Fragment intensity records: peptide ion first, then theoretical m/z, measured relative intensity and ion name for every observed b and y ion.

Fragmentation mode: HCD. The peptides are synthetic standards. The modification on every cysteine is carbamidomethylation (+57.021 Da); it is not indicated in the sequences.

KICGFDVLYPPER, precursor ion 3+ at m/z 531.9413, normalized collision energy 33
175.12 117 y1+ | 242.19 5 b2+ | 249.64 316 y4++ |
304.16 13 y2+ | 331.17 30 y5++ | 361.17 11 b6++ |
387.71 6 y6++ | 401.21 231 y3+ | 402.22 46 b3+ |
410.70 8 b7++ | 498.27 999 y4+ | 597.30 4 b10++ |
606.31 31 b5+ | 661.33 416 y5+ | 721.33 239 b6+ |
733.36 12 y12++ | 774.41 85 y6+ | 820.40 331 b7+ |
933.49 189 b8+ | 1096.55 13 b9+

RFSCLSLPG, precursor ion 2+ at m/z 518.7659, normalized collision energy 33
173.09 999 y2+ | 286.18 25 y3+ | 376.18 16 b6++ |
551.24 86 b4+ | 664.32 52 b5+ | 733.35 170 y7+ |
751.36 287 b6+ | 864.44 187 b7+

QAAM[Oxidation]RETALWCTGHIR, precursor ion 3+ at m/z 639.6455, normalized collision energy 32
175.12 140 y1+ | 288.20 59 y2+ | 292.17 71 y5++ |
372.18 74 y6++ | 425.26 50 y3+ | 438.21 73 b8++ |
465.22 143 y7++ | 482.28 280 y4+ | 743.36 999 y6+ |
859.42 261 y14++ | 875.40 175 b8+ | 894.94 67 y15++ |
929.44 673 y7+ | 988.49 312 b9+ | 1042.53 78 y8+

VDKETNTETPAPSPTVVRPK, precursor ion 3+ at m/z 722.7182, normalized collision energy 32
147.11 35 y1+ | 244.17 56 y2+ | 398.76 945 y7++ |
400.27 27 y3+ | 442.27 107 y8++ | 472.24 44 b4+ |
490.80 542 y9++ | 509.74 61 b9++ | 558.26 48 b10++ |
573.29 49 b5+ | 574.84 125 y11++ | 598.40 160 y5+ |
625.37 57 y12++ | 687.33 77 b6+ | 699.45 151 y6+ |
788.38 47 b7+ | 796.50 789 y7+ | 847.96 33 y16++ |
883.54 227 y8+ | 917.42 87 b8+ | 980.59 999 y9+ |
1018.47 221 b9+ | 1051.63 113 y10+ | 1148.68 265 y11+ |
1186.56 225 b11+ | 1249.73 39 y12+

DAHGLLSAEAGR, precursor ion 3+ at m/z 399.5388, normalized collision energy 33
152.09 26 y3++ | 175.12 284 y1+ | 187.07 7 b2+ |
232.14 327 y2+ | 252.13 22 y5++ | 295.65 5 y6++ |
303.18 999 y3+ | 324.13 232 b3+ | 347.68 17 b7++ |
381.15 656 b4+ | 432.22 879 y4+ | 494.24 612 b5+ |
503.26 440 y5+ | 590.29 332 y6+ | 607.32 203 b6+ |
694.35 70 b7+ | 703.37 8 y7+ | 765.39 13 b8+ |
894.43 6 b9+

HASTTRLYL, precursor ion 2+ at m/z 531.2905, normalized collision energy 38
132.10 40 y1+ | 209.10 798 b2+ | 295.17 47 y2+ |
296.14 23 b3+ | 327.67 74 b6++ | 383.73 8 y6++ |
384.21 22 b7++ | 397.18 12 b4+ | 465.74 54 b8++ |
564.35 30 y4+ | 654.33 16 b6+ | 665.40 58 y5+ |
766.45 138 y6+ | 853.48 979 y7+ | 924.51 999 y8+ |
930.48 8 b8+

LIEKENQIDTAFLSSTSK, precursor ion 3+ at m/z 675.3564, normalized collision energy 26
147.11 22 y1+ | 227.18 378 b2+ | 234.14 47 y2+ |
311.67 7 y6++ | 335.19 51 y3+ | 356.22 60 b3+ |
364.20 6 b6++ | 385.21 59 y7++ | 420.73 15 y8++ |
422.22 145 y4+ | 428.23 282 b7++ | 471.25 18 y9++ |
484.31 17 b4+ | 484.77 71 b8++ | 509.26 461 y5+ |
528.76 9 y10++ | 542.29 204 b9++ | 585.31 9 y11++ |
592.81 240 b10++ | 613.36 28 b5+ | 622.34 516 y6+ |
628.33 80 b11++ | 649.34 9 y12++ | 701.86 40 b12++ |
706.36 6 y13++ | 727.40 68 b6+ | 758.41 10 b13++ |
769.41 999 y7+ | 801.92 7 b14++ | 834.93 48 y15++ |
840.45 414 y8+ | 855.46 622 b7+ | 899.45 446 y16++ |
939.48 7 b17++ | 941.49 361 y9+ | 955.99 68 y17++ |
968.54 94 b8+ | 1056.52 762 y10+ | 1083.57 88 b9+ |
1169.60 89 y11+ | 1184.62 20 b10+ | 1255.65 71 b11+ |
1402.72 18 b12+ | 1411.71 6 y13+ | 1540.75 6 y14+

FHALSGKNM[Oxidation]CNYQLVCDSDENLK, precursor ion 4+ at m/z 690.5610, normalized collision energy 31
147.11 99 y1+ | 260.20 57 y2+ | 285.13 503 b2+ |
356.17 267 b3+ | 371.21 15 b7++ | 374.24 112 y3+ |
426.19 51 b11+++ | 469.26 144 b4+ | 480.54 173 b12+++ |
490.70 282 y8++ | 501.74 62 b9++ | 503.28 118 y4+ |
523.23 55 b13+++ | 540.24 57 y9++ | 556.29 90 b5+ |
560.93 53 b14+++ | 581.76 43 b10++ | 613.31 31 b6+ |
618.31 116 y5+ | 638.78 439 b11++ | 660.81 17 y11++ |
705.34 322 y6+ | 720.31 333 b12++ | 735.32 27 y18+++ |
784.34 638 b13++ | 820.37 443 y7+ | 840.88 296 b14++ |
890.42 33 b15++ | 980.40 999 y8+ | 1002.48 18 b9+ |
1079.47 198 y9+ | 1192.55 72 y10+

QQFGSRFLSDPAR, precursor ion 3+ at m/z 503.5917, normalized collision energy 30
172.11 28 y3++ | 175.12 141 y1+ | 246.16 7 y2+ |
257.12 30 b2+ | 343.21 999 y3+ | 458.24 35 y4+ |
481.26 19 y8++ | 524.78 64 y9++ | 545.27 162 y5+ |
553.29 361 y10++ | 626.83 525 y11++ | 658.35 27 y6+ |
690.85 43 y12++ | 805.42 35 y7+